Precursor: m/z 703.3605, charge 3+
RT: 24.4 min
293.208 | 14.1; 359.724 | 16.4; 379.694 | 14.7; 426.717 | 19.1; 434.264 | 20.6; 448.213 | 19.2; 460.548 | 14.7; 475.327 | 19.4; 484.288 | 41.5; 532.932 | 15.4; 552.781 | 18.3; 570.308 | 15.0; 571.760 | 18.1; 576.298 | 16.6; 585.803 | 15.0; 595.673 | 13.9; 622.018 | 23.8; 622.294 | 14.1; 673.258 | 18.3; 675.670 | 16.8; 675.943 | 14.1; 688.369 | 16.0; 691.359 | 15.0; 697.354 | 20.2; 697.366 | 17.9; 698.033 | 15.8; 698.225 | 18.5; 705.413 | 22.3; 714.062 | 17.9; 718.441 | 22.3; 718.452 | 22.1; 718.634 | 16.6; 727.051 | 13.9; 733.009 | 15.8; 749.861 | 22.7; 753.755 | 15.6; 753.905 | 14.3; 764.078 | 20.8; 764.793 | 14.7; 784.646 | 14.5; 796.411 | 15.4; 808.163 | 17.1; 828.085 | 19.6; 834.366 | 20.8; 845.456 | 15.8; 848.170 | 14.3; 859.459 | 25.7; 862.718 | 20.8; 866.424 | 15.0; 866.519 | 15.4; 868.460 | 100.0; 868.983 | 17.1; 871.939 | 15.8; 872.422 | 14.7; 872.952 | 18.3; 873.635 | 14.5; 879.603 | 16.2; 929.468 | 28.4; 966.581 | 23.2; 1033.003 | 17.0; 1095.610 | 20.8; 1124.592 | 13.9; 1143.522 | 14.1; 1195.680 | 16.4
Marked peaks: 475.327 y4 | 718.441 y6 +DK | 359.724 y6(2+) | 966.581 y8 +TF | 1095.610 y9 +E | 868.460 y15(2+) | 571.760 b10(2+) | 622.294 b11(2+) +T | 293.208 y5-H2O(2+) | 753.905 y13-NH3(2+) | 859.459 y15-H2O(2+) | 697.366 p-H2O(3+)
Likeliest peptide: [Acetyl]-SDKPDLSEVETFDKSKLK
Conf.: 0.90
Mods: acetylation on the N-terminus
Chemical formula: C92H150N22O34
Precursor error: -4.2 ppm
Bonds covered: 6 of 17
Neutral mass: 2107.060 Da
Order taken from the database: S1-K3, P4-V9, D13-K14, S15-K18

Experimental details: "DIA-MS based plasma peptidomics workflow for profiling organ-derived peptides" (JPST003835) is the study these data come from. The sample was sourced from Mus musculus. Prep note: protease digestion skipped. Acquired on timsTOF HT.